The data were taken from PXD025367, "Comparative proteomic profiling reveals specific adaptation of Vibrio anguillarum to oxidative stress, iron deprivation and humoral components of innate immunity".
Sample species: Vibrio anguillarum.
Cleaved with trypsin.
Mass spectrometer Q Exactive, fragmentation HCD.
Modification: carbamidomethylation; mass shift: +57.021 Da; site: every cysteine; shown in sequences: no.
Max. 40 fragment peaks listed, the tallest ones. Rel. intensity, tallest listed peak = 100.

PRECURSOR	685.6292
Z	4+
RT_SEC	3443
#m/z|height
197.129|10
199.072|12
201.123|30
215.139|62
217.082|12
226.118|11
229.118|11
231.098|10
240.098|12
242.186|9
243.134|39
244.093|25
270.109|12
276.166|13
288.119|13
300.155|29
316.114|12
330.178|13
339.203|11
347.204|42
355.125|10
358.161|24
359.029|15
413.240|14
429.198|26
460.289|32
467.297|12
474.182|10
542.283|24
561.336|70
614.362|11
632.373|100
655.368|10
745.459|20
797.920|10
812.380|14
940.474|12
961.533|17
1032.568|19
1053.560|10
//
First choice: IEDALLKPAGLTEQDIADTLATIATR, almost certain, 99%
Mods: none
Formula: C119H203N31O42
Theoretical neutral mass: 2738.4702 Da
Explained intensity: 89%
Backbone bonds with an ion: 14 of 25
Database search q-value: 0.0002
Organism: Vibrio anguillarum
Order not shown by the fragments: I1-E2, K7-D15, D18-T19, T25-R26
Peak annotations: y2+ (276.166), y3+ (347.204), y4+ (460.289), y5+ (561.336), y6+ (632.373), y7+ (745.459), y9+ (961.533), y10+ (1032.568), b2+ (243.134), b3+ (358.161), b4+ (429.198), b5+ (542.283), b6+ (655.368), b15++ (797.920), y3-NH3+ (330.178), y6-H2O+ (614.362), a2+ (215.139), int. DT-H2O (199.072), int. DI-CO (201.123), int. DT (217.082), int. PAG (226.118), int. DI (229.118), int. TE (231.098), int. LK (242.186), int. QD (244.093), int. ADT-H2O (270.109), int. ADT (288.119), int. DAL (300.155), int. EDA (316.114), int. PAGL (339.203), int. DALL (413.240), int. TEQD (474.182)